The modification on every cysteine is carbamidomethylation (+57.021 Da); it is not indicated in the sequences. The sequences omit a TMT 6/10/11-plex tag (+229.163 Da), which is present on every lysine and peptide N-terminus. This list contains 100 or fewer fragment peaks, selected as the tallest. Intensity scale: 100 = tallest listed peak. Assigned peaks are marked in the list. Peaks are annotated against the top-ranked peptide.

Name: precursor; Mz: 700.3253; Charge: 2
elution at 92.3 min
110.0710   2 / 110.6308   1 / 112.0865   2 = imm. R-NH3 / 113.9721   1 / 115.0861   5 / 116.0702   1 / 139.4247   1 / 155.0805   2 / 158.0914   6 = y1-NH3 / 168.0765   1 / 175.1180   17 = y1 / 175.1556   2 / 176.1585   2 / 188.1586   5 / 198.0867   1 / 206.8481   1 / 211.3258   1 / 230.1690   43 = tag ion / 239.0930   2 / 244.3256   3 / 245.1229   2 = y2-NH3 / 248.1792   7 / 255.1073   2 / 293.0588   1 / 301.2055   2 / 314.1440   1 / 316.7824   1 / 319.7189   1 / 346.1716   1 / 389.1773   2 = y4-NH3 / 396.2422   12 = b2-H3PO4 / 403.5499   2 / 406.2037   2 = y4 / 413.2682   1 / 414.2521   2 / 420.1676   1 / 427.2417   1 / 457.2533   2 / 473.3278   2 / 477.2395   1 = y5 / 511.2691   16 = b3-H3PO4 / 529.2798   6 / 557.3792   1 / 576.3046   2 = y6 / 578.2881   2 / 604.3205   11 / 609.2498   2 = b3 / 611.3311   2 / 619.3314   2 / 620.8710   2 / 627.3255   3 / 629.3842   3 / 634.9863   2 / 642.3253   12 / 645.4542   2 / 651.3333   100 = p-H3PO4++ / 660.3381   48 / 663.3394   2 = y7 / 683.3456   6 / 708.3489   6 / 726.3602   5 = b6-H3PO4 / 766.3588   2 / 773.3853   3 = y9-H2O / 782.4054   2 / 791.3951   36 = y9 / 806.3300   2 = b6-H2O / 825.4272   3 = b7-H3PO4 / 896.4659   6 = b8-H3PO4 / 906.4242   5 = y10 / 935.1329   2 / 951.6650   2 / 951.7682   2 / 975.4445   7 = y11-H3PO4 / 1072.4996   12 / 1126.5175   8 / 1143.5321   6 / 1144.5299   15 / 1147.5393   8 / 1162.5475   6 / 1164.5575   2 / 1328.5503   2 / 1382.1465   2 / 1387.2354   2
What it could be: {"PS(ph)DGASVAGSSR": "almost certain, 99%"}
Mods: phosphorylation on S2
Calculated monoisotopic mass: 1398.6343 Da
Intensity explained: 53%
Bond coverage: 7 of 11
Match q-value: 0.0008
Protein match: EF-hand domain-containing protein (CHLRE_14g618750v5, A0A2K3CXT1)
Location: 2-13
Precursor neutral mass: 1398.636 Da

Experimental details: Taxonomy: Chlamydomonas reinhardtii. Conditions of this sample: method: TMT 6-plex, Q Exactive Plus. Proteins were proteolysed with trypsin. Fragmentation mode: HCD.